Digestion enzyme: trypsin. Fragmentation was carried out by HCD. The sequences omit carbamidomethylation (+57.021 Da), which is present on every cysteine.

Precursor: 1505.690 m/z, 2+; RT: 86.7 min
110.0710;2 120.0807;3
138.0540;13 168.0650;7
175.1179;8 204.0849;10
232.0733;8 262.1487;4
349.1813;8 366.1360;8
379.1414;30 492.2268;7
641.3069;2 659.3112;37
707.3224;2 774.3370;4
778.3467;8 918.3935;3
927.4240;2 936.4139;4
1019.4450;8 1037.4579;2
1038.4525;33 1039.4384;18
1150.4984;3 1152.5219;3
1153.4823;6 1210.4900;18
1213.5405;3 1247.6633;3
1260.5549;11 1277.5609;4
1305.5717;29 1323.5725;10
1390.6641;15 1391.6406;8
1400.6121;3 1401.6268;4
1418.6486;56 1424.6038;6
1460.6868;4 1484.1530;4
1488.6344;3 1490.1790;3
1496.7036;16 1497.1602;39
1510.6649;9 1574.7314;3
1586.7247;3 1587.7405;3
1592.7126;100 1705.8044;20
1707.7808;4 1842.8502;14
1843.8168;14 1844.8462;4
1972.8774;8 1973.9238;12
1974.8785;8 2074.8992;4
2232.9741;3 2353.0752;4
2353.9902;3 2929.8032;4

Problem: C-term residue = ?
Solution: Residue: arginine (R).

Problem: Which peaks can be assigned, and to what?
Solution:
ion	m/z
immonium H	110.0710
immonium F	120.0807
y1+	175.1179
b2+	232.0733
y2+	262.1487
y3+	349.1813
b3+	379.1414
b4+	492.2268
y5-H2O+	641.3069
y5+	659.3112
b6+	707.3224
y6+	774.3370
b7+	778.3467
b9-H2O+	918.3935
b9+	936.4139
b10-H2O+	1019.4450
b10+	1037.4579
y8+	1038.4525
b11-H2O+	1150.4984
y21++	1152.5219
y9+	1153.4823
y10+	1210.4900
a12+	1277.5609
b12+	1305.5717
y11+	1323.5725
b13-H2O+	1400.6121
b13-NH3+	1401.6268
b13+	1418.6486
y12+	1424.6038
parent-H2O++	1496.7036
parent-NH3++	1497.1602
y14-H2O+	1574.7314
b15+	1586.7247
b15+ isotope	1587.7405
y14+	1592.7126
y15+	1705.8044
y16+	1842.8502
b19+	1972.8774
y17+	1973.9238
y20+	2232.9741

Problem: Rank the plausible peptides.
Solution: CAFISQASATMHLPATIGDYTDFYSSR
Confidence: almost certain

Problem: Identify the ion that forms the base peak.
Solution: Assignment for m/z 1592.7126: y14+, i.e. the last 14 residues (PATIGDYTDFYSSR), charge 1+.

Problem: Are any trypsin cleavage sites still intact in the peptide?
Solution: It has none.

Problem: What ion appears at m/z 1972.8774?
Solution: At m/z 1972.8774: b19+, corresponding to the first 19 residues (CAFISQASATMHLPATIGD), charge 1+.